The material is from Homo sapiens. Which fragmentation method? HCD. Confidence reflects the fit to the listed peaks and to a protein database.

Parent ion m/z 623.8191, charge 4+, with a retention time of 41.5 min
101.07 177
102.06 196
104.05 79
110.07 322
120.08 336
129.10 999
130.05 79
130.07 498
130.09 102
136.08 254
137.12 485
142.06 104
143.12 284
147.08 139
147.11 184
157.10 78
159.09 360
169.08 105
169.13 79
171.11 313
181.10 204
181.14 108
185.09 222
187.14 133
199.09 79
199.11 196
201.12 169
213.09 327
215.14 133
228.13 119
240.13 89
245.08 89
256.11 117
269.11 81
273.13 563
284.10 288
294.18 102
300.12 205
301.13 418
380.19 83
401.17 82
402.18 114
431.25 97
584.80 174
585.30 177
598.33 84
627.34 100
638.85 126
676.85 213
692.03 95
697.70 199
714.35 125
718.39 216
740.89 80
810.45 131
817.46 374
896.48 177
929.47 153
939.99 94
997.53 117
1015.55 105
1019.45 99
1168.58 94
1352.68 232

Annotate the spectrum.
147.11 y1 +K
585.30 y4 +YFQ
714.35 y5 +E
929.47 y7 +SK
1168.58 y10 +PAA
584.80 y10^2
1352.68 y12 +PS
676.85 y12^2
740.89 y13^2 +K
896.48 y16^2 +PTI
939.99 y17^2 +S
997.53 y18^2 +D
697.70 y19^3 +P
301.13 b2 +NW
402.18 b3 +T
129.10 y1-18
130.09 y1-17
284.10 b2-17
273.13 a2
240.13 int. PAA
300.12 int. PDS
401.17 int. TPDS
101.07 immonium Q
102.06 immonium E
120.08 immonium F
136.08 immonium Y
159.09 immonium W

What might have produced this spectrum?
  NWTPDSPTIKPSPAASKEYFQK (prob. 98%)

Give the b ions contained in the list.
b2 and b3.

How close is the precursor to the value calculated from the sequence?
We calculate m/z 623.8169, so the error is +3.6 ppm.